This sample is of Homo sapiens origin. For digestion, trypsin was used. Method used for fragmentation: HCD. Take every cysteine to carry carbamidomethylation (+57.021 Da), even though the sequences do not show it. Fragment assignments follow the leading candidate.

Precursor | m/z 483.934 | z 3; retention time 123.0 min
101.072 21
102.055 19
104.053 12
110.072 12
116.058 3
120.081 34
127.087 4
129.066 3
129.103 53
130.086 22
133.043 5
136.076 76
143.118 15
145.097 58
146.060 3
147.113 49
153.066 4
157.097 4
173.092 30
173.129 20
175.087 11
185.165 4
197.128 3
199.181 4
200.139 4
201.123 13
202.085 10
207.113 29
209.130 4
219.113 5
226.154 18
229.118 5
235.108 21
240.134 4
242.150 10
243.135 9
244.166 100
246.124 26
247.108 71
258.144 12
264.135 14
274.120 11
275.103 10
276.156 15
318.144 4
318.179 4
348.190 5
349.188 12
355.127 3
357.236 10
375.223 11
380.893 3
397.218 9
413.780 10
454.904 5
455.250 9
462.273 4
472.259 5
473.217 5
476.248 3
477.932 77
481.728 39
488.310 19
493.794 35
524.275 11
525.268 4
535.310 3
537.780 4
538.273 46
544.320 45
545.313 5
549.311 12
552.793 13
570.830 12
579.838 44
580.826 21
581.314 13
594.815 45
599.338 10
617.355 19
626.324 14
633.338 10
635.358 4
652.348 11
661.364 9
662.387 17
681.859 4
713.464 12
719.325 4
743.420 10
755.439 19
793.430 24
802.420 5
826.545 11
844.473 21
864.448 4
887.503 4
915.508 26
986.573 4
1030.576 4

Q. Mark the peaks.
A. a1 (101.072) | y1-H2O (129.103) | y1-NH3 (130.086) | immonium C(cam) (133.043) | immonium Y (136.076) | internal AT-CO (145.097) | y1 (147.113) | internal AT (173.092) | internal LS-CO (173.129) | internal LS (201.123) | internal YA-CO (207.113) | y2-H2O (226.154) | internal YA (235.108) | y2 (244.166) | a2 (264.135) | b2-H2O (274.120) | b2-NH3 (275.103) | y6++ (357.236) | y7++ (413.780) | p-H2O+++ (477.932) | b8-H2O++ (481.728) | y8++ (493.794) | y9-H2O++ (535.310) | b9-H2O++ (538.273) | y9++ (544.320) | y10-H2O++ (570.830) | y10++ (579.838) | b10-H2O++ (594.815) | b11++ (652.348) | y11++ (661.364) | y6 (713.464) | b6-H2O (719.325) | y7 (826.545) | y8 (986.573)

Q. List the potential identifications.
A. QYATCLSRLLPK, probability 99%

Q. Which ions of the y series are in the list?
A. y1, y2, y6, y7, y8, y9, y10 and y11.

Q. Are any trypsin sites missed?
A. Missed cleavage count: 1; located after R8.

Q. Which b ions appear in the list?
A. b11.